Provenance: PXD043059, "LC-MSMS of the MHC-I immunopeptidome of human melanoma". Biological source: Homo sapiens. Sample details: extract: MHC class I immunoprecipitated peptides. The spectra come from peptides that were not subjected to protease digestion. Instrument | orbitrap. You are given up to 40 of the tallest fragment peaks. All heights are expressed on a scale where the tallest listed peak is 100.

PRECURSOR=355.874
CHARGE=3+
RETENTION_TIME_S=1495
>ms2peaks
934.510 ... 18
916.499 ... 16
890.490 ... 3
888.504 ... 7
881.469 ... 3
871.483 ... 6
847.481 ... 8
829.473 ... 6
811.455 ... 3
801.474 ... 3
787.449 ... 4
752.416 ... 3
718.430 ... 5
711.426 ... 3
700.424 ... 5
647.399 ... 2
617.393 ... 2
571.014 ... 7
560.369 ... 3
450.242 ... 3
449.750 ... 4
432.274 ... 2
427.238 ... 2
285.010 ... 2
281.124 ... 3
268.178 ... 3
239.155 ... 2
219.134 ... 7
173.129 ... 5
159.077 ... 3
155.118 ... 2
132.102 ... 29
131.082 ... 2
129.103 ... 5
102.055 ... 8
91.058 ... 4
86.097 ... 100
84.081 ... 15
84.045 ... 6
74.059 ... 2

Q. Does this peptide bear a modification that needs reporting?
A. Modifications to report: none.

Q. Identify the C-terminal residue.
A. Leucine or isoleucine (L/I)

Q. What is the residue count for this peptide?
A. Residue count: 9.

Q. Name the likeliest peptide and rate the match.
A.
- KRFKGTESI (0.99)

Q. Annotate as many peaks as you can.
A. 132.102: y1 | 219.134: y2 | 432.274: b3 | 560.369: b4 | 617.393: b5 | 718.430: b6 | 847.481: b7 | 934.510: b8 | 268.178: b2-NH3 | 700.424: b6-H2O | 829.473: b7-H2O | 916.499: b8-H2O | 131.082: internal GT-CO | 159.077: internal GT | 74.059: Imm-T | 84.045: Imm-E-H2O | 84.081: Imm-K-NH3 | 86.097: Imm-L/I | 102.055: Imm-E

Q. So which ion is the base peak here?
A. Ion: Imm-L/I. m/z: 86.097. Corresponds to the immonium ion of leucine or isoleucine.

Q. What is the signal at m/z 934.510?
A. That peak, m/z 934.510, is b8: the first 8 residues (KRFKGTES), charge 1+.

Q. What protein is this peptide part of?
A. Peptidyl-prolyl cis-trans isomerase FKBP3 (FKBP3, Q00688), residues 70 to 78.

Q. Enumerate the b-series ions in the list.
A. b3, b4, b5, b6, b7 and b8.